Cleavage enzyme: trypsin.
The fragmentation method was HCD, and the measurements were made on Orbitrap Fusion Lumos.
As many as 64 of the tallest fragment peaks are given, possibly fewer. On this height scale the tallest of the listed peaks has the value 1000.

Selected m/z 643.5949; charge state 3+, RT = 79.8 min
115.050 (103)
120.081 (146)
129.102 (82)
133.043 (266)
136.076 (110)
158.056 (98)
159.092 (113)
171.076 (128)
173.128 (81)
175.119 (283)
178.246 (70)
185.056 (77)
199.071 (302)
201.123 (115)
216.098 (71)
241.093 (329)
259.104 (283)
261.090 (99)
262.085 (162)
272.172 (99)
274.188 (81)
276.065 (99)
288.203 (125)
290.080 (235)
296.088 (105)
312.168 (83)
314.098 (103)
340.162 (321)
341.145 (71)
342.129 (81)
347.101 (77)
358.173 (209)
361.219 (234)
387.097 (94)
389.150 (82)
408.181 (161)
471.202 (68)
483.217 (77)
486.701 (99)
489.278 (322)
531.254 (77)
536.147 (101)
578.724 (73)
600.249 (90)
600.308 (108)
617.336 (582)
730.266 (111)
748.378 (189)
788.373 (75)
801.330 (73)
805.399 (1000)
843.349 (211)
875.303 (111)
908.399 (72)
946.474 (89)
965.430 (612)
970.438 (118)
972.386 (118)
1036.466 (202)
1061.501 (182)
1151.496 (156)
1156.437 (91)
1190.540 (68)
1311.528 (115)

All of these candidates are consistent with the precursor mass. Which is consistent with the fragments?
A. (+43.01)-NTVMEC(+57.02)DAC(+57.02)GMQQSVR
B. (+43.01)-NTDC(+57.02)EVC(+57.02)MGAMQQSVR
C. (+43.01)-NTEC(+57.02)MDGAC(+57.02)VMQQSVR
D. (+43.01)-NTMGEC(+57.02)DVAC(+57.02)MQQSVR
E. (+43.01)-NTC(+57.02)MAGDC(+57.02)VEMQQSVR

Which one? A, (+43.01)-NTVMEC(+57.02)DAC(+57.02)GMQQSVR.

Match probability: 85%
Annotation:
| m/z | ion |
|---|---|
| 175.12 | y1 |
| 274.19 | y2 |
| 361.22 | y3 |
| 489.28 | y4 |
| 617.34 | y5 |
| 748.38 | y6 |
| 805.40 | y7 |
| 965.43 | y8 |
| 483.22 | y8^2+ |
| 1036.47 | y9 |
| 1151.50 | y10 |
| 1311.53 | y11 |
| 158.06 | b1 |
| 259.10 | b2 |
| 358.17 | b3 |
| 600.31 | y5-NH3 |
| 788.37 | y7-NH3 |
| 241.09 | b2-H2O |
| 340.16 | b3-H2O |
| 341.15 | b3-NH3 |
| 471.20 | b4-H2O |
| 600.25 | b5-H2O |
| 875.30 | b7-H2O |
| 173.13 | internal TV-CO |
| 201.12 | internal TV |
| 216.10 | internal QS |
| 261.09 | internal ME |
| 262.09 | internal EC(+57.02)-CO |
| 276.07 | internal C(+57.02)D |
| 290.08 | internal EC(+57.02) |
| 347.10 | internal C(+57.02)DA |
| 536.15 | internal MEC(+57.02)D |
| 133.04 | C(cam) immonium |